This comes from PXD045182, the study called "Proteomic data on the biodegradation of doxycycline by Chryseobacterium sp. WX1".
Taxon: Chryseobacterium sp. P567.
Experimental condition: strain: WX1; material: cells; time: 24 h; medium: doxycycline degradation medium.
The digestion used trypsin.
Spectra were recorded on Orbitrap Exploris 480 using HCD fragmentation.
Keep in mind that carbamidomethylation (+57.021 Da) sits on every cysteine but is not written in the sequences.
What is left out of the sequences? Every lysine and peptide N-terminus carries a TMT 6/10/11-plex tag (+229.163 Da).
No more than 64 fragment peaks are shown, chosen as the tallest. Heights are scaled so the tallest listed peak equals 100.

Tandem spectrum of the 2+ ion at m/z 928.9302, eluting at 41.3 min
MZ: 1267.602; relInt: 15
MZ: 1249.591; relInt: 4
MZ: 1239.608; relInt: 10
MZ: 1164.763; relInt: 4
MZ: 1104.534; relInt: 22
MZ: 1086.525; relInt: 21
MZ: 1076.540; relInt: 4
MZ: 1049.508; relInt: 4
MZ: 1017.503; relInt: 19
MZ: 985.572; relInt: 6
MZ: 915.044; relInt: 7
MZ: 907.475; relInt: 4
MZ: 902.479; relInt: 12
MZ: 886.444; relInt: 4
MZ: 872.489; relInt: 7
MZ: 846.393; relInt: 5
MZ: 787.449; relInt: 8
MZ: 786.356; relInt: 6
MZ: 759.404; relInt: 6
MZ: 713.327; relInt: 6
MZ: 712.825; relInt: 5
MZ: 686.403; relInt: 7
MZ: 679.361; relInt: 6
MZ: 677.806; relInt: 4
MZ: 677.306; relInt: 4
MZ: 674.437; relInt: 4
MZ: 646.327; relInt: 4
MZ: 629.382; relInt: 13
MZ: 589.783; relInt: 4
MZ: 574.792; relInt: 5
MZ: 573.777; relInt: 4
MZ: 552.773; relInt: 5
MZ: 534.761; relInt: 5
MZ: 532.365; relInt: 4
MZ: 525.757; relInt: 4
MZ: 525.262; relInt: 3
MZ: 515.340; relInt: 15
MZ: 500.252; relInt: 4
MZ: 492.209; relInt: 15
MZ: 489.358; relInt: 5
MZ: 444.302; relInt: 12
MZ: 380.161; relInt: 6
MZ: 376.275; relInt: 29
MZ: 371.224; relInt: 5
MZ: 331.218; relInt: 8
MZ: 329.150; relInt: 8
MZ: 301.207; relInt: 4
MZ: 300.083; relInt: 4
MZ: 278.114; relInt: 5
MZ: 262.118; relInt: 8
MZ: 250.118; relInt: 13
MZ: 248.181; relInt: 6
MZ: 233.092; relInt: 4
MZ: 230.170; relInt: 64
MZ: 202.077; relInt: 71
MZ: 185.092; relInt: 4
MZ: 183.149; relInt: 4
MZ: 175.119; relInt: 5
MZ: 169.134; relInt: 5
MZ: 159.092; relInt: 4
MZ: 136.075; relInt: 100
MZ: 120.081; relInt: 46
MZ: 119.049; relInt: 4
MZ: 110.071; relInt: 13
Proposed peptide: TIANGTDDSYFNYF
Probability correct: 0.99
Formula: C82[13C]4H118N17[15N]O28
Calculated monoisotopic mass: 1855.8467 Da
Backbone bonds with an ion: 11 of 13
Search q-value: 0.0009
Cleavage: one end was not made by the enzyme
Order taken from the database: F11-N12, Y13-F14
Ion assignments:
MZ: 1267.602; relInt: 15; assignment: b10
MZ: 1249.591; relInt: 4; assignment: b10-H2O
MZ: 1239.608; relInt: 10; assignment: a10
MZ: 1164.763; relInt: 4; assignment: n/a
MZ: 1104.534; relInt: 22; assignment: b9
MZ: 1086.525; relInt: 21; assignment: b9-H2O
MZ: 1076.540; relInt: 4; assignment: a9
MZ: 1049.508; relInt: 4; assignment: n/a
MZ: 1017.503; relInt: 19; assignment: b8
MZ: 985.572; relInt: 6; assignment: n/a
MZ: 915.044; relInt: 7; assignment: n/a
MZ: 907.475; relInt: 4; assignment: n/a
MZ: 902.479; relInt: 12; assignment: b7
MZ: 886.444; relInt: 4; assignment: n/a
MZ: 872.489; relInt: 7; assignment: n/a
MZ: 846.393; relInt: 5; assignment: n/a
MZ: 787.449; relInt: 8; assignment: b6
MZ: 786.356; relInt: 6; assignment: n/a
MZ: 759.404; relInt: 6; assignment: n/a
MZ: 713.327; relInt: 6; assignment: n/a
MZ: 712.825; relInt: 5; assignment: n/a
MZ: 686.403; relInt: 7; assignment: b5
MZ: 679.361; relInt: 6; assignment: n/a
MZ: 677.806; relInt: 4; assignment: n/a
MZ: 677.306; relInt: 4; assignment: n/a
MZ: 674.437; relInt: 4; assignment: n/a
MZ: 646.327; relInt: 4; assignment: n/a
MZ: 629.382; relInt: 13; assignment: b4
MZ: 589.783; relInt: 4; assignment: n/a
MZ: 574.792; relInt: 5; assignment: n/a
MZ: 573.777; relInt: 4; assignment: n/a
MZ: 552.773; relInt: 5; assignment: n/a
MZ: 534.761; relInt: 5; assignment: n/a
MZ: 532.365; relInt: 4; assignment: n/a
MZ: 525.757; relInt: 4; assignment: n/a
MZ: 525.262; relInt: 3; assignment: n/a
MZ: 515.340; relInt: 15; assignment: b3
MZ: 500.252; relInt: 4; assignment: n/a
MZ: 492.209; relInt: 15; assignment: n/a
MZ: 489.358; relInt: 5; assignment: n/a
MZ: 444.302; relInt: 12; assignment: b2
MZ: 380.161; relInt: 6; assignment: n/a
MZ: 376.275; relInt: 29; assignment: n/a
MZ: 371.224; relInt: 5; assignment: n/a
MZ: 331.218; relInt: 8; assignment: b1
MZ: 329.150; relInt: 8; assignment: y2
MZ: 301.207; relInt: 4; assignment: n/a
MZ: 300.083; relInt: 4; assignment: n/a
MZ: 278.114; relInt: 5; assignment: internal NY
MZ: 262.118; relInt: 8; assignment: internal FN
MZ: 250.118; relInt: 13; assignment: internal NY-CO
MZ: 248.181; relInt: 6; assignment: n/a
MZ: 233.092; relInt: 4; assignment: n/a
MZ: 230.170; relInt: 64; assignment: whole tag
MZ: 202.077; relInt: 71; assignment: n/a
MZ: 185.092; relInt: 4; assignment: n/a
MZ: 183.149; relInt: 4; assignment: n/a
MZ: 175.119; relInt: 5; assignment: n/a
MZ: 169.134; relInt: 5; assignment: n/a
MZ: 159.092; relInt: 4; assignment: n/a
MZ: 136.075; relInt: 100; assignment: imm(Y)
MZ: 120.081; relInt: 46; assignment: imm(F)
MZ: 119.049; relInt: 4; assignment: n/a
MZ: 110.071; relInt: 13; assignment: n/a